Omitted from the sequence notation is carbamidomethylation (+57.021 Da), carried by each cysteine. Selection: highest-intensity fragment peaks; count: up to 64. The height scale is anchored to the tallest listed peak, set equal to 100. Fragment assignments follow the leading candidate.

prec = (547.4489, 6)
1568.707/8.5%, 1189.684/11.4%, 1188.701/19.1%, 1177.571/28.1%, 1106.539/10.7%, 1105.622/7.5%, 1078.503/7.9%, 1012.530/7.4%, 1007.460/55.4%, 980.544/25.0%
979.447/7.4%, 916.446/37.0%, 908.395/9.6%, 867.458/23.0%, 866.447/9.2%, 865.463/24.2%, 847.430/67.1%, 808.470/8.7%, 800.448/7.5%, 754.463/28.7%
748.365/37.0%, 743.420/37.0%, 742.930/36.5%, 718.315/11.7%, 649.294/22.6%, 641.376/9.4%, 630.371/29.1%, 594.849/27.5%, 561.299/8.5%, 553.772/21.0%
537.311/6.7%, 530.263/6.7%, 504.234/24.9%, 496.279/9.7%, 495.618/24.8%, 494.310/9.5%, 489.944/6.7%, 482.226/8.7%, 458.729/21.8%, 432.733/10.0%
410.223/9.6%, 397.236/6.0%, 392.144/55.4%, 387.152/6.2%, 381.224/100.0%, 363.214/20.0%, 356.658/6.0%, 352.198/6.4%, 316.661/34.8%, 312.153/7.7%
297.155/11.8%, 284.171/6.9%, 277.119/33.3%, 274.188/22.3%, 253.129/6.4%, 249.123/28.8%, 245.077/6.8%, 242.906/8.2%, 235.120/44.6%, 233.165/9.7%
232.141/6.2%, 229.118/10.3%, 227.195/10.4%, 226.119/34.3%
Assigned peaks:
y2 +HK	284.17
y3 +P	381.22
y4 +I	494.31
y5 +F	641.38
y6 +L	754.46
y10	1188.70
y10++	594.85
y11++ +A	630.37
y13++ +PQ	742.93
y13+++	495.62
b6	748.37
b7 +V	847.43
b8 +C	1007.46
b8++	504.23
b9 +V	1106.54
b9++	553.77
b10 +A	1177.57
b13 +FED	1568.71
y3-H2O	363.21
y9-H2O++	537.31
internal PQ	226.12
internal DI	229.12
internal PH	235.12
internal ED	245.08
internal FE-CO	249.12
internal FE	277.12
internal PQA	297.16
internal FED	392.14
Leading candidate: VVYRDDVCVAFEDINPQAPTHVLFIPHK, probability 0.99
PTMs: only the fixed ones | Error: -1.5 ppm | Bonds covered: 14 of 27 | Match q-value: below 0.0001 | Protein: HIT domain protein (MXAN_6566, Q1CY35)

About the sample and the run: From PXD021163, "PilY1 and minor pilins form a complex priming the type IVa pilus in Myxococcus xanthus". Organism(s): Myxococcus xanthus DK 1622. The sample: strain: DK1622 derivative. Proteolysis: trypsin. Instrument of acquisition: Q Exactive.